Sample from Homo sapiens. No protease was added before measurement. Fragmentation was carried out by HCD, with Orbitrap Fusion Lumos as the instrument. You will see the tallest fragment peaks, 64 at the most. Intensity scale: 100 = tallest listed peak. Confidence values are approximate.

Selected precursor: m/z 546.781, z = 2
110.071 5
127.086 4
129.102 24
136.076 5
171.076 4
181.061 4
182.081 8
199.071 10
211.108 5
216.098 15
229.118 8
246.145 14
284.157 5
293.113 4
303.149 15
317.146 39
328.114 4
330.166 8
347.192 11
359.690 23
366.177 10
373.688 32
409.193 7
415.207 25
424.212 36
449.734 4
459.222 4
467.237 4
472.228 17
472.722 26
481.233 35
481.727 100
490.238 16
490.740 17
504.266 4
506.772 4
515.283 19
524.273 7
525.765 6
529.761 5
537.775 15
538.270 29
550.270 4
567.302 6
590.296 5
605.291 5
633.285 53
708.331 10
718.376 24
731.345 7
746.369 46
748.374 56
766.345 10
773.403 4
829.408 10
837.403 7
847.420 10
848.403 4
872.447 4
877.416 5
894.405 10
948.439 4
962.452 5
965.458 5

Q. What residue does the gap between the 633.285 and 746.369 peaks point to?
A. Gap of 113.084 observed, consistent with residue mass 113.084 for leucine or isoleucine (L/I).

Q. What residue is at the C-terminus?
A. L/I = leucine or isoleucine.

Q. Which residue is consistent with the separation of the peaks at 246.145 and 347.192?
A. The gap comes to 101.047. The residue that fits is threonine (T), residue mass 101.048.

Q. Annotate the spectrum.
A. 246.15 = y2; 347.19 = y3; 409.19 = b3; 633.29 = b5; 317.15 = b5^2; 746.37 = b6; 373.69 = b6^2; 847.42 = b7; 424.21 = b7^2; 481.23 = b8^2; 229.12 = y2-NH3; 330.17 = y3-NH3; 829.41 = b7-H2O; 415.21 = b7-H2O^2; 472.23 = b8-H2O^2; 472.72 = b8-NH3^2; 605.29 = a5; 718.38 = a6; 537.78 = p-H2O^2; 538.27 = p-NH3^2; 216.10 = TN internal; 110.07 = imm(H)

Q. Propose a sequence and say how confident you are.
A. HRDSHITNL, 99%
Likely co-fragmented peptide: KQM(ox)SVKEDL, 2+, precursor 547.28. Ions: 504.27 = y4; 590.30 = b5; 837.40 = y7; 965.46 = y8